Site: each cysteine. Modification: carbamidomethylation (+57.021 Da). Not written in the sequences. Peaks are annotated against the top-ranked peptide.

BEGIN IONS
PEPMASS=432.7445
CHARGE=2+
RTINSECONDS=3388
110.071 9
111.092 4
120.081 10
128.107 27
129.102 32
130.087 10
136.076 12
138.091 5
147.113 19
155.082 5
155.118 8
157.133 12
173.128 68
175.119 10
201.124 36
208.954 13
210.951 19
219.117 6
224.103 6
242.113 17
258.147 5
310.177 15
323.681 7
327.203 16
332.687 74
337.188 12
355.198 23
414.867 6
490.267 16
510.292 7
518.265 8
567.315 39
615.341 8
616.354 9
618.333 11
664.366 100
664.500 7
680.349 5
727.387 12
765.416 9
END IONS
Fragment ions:
- 147.11: y1
- 310.18: y2
- 510.29: y4
- 567.32: y5
- 664.37: y6
- 332.69: y6++
- 765.42: y7
- 201.12: b2
- 355.20: b4
- 129.10: y1-H2O
- 130.09: y1-NH3
- 323.68: y6-H2O++
- 337.19: b4-H2O
- 173.13: a2
- 327.20: a4
- 155.08: int PG
- 224.10: int PGS-H2O
- 242.11: int PGS
- 258.15: int GSL
- 518.27: int PGSLY
- 136.08: Imm-Y
Proposed peptide: VTPGSLYK
Match probability: 99%
Molecular formula: C40H65N9O12
Theoretical neutral mass: 863.4753 Da
Mass error: -0.9 ppm
Share of listed intensity explained: 72%
Cleavages seen: 6 of 7
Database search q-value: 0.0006
Taxon: Saccharomyces cerevisiae
Residues whose order the peaks leave open: S5-L6

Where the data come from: The sample comes from Saccharomyces cerevisiae. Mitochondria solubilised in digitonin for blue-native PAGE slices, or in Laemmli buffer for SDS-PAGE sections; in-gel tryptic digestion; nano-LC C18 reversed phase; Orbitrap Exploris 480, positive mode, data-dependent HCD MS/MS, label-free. Sample conditions: material: mitochondria. Proteolytic enzyme: trypsin. For these measurements the instrument was Orbitrap Exploris 480.